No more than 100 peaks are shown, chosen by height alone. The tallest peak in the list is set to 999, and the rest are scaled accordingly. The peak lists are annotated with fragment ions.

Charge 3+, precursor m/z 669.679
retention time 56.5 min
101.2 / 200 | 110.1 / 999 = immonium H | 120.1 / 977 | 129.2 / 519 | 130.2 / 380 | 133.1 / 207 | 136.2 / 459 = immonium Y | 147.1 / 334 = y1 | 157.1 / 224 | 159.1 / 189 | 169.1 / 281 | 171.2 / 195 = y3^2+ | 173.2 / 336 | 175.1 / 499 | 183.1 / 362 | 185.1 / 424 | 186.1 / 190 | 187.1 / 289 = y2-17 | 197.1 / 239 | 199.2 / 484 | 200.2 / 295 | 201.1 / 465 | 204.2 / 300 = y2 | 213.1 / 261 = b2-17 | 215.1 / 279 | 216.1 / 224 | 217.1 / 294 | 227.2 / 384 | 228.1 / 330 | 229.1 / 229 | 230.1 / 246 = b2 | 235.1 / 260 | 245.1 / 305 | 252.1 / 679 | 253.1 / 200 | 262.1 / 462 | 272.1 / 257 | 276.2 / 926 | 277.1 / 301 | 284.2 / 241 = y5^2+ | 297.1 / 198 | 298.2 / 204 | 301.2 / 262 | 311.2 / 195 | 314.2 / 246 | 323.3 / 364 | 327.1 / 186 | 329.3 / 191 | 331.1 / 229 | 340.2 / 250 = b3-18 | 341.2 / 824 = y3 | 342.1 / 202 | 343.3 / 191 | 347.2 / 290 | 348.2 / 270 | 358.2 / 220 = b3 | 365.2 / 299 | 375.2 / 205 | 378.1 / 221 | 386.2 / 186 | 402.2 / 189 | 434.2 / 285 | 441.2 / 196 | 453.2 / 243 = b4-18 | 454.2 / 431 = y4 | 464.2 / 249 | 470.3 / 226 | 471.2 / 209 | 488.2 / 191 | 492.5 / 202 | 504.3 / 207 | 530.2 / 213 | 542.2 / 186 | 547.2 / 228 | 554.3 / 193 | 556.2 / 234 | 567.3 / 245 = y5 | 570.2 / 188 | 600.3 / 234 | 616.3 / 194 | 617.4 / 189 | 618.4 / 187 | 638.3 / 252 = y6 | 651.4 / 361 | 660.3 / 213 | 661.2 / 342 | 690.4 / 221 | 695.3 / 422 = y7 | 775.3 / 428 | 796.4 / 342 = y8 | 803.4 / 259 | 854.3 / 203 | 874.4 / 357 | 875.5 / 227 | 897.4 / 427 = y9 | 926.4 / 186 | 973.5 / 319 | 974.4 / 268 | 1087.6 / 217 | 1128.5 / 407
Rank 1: QTQLYTEM[Oxidation]VTTGAIIHGK
Estimated probability: 99%
Chemical formula: C87H143N23O29S
Share of listed intensity explained: 23%
Bond coverage: 11 of 17
Neutral mass: 2006.015 Da

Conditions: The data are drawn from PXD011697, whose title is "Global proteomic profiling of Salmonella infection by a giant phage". The sample is from Salmonella phage SPN3US. The sample: material: cells; medium: M9CA medium with glucose. The proteins underwent trypsin digestion. Acquired on Orbitrap Fusion Lumos. The fragment scans are low resolution (about ±0.5 m/z).